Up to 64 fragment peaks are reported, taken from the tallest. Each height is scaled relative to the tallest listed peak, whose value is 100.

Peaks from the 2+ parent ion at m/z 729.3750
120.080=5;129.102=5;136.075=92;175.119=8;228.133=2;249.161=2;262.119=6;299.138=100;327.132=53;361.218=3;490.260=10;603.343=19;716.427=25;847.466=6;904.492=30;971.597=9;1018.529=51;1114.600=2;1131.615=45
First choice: YYLNGMLLEVSR (99%)
Mods: none | Molecular formula: C66H104N16O19S | Calculated monoisotopic mass: 1456.7384 Da | Share of listed intensity explained: 94% | Bond coverage: 9 of 11 | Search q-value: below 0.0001 | Protein: Beta sliding clamp (dnaN, P0A120) | Location: 153-164 | Neutral mass: 1456.735 Da
Annotation:
136.075,imm Y
175.119,y1
228.133,LN internal
299.138,a2
327.132,b2
361.218,y3
490.260,y4
603.343,y5
716.427,y6
847.466,y7
904.492,y8
1018.529,y9
1131.615,y10

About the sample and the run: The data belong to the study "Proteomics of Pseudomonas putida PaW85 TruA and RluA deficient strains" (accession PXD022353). Species sampled: Pseudomonas putida KT2440. Recorded for this sample: strain: PaW85 (KT2440 isogenic); material: whole cells; genotype: rluA deletion; medium: M9 glucose + casamino acids; time: mid-log phase. Enzyme: trypsin. The mass spectrometer was LTQ Orbitrap XL.